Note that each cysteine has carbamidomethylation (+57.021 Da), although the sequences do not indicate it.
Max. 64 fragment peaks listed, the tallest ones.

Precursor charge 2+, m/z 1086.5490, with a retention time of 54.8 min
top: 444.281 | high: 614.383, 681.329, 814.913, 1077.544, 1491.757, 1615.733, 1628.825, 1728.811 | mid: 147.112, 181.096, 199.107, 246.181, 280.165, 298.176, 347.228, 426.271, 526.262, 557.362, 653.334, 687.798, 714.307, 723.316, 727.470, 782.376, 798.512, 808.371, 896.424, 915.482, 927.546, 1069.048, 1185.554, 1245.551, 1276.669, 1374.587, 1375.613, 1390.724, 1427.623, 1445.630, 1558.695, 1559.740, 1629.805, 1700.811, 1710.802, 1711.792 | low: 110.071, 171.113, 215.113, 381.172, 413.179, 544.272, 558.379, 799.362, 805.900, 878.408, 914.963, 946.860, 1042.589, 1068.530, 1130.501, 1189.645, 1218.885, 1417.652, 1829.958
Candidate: GGTQSLHTNSFDEALGLPTVK
Match probability: 99%
Mods: none
Error: -1.1 ppm
Protein match: Methylmalonyl-CoA mutase, mitochondrial (MMUT, P22033)
Residues whose order the peaks leave open: G1-Q4, S5-L6
Marked peaks:
110.071	H immonium
147.112	y1
171.113	internal LG
181.096	internal PT-H2O
199.107	internal PT
246.181	y2
280.165	internal PTV-H2O
298.176	internal PTV
347.228	y3
413.179	b5-H2O
426.271	y4-H2O
444.281	y4
526.262	b6-H2O
544.272	b6
557.362	y5
614.383	y6
653.334	a7
681.329	b7
687.798	b13 2+
714.307	b14-H2O 2+
723.316	b14 2+
727.470	y7
782.376	b8
798.512	y8
799.362	b16-H2O 2+
805.900	y15-H2O 2+
808.371	b16 2+
814.913	y15 2+
878.408	b9-H2O
896.424	b9
914.963	y17 2+
927.546	y9
1042.589	y10
1077.544	precursor-H2O 2+
1189.645	y11
1245.551	b12
1276.669	y12
1374.587	b13
1390.724	y13
1427.623	b14-H2O
1445.630	b14
1491.757	y14
1558.695	b15
1615.733	b16
1628.825	y15
1700.811	a17
1710.802	b17-H2O
1711.792	b17-NH3
1728.811	b17

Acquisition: The sample was taken from Homo sapiens. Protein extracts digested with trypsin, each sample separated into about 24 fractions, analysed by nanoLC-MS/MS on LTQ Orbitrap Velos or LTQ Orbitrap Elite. Ions fragmented via HCD.